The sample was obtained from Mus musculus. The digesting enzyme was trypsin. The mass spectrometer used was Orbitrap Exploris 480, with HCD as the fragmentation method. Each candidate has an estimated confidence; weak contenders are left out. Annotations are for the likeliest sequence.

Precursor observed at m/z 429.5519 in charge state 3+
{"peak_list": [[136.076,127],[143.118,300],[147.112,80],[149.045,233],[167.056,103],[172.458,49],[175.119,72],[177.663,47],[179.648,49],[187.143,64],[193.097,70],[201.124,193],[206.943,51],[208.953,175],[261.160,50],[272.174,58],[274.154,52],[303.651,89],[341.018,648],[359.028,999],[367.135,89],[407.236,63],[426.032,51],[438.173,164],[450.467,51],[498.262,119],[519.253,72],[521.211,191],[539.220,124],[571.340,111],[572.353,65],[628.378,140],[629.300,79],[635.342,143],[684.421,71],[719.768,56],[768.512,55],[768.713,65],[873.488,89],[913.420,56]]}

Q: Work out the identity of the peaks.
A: 147.112 [y1 +K] | 407.236 [y3 +M[+15.9949]L] | 635.342 [y5 +DI] | 367.135 [b4] | 438.173 [b5 +A] | 539.220 [b6 +T] | 571.340 [y5-CH4SO] | 521.211 [b6-H2O]

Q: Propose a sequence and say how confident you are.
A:
#1 HGDGATLDIM[+15.9949]LK - 99%

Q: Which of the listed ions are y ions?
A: y1, y3 and y5.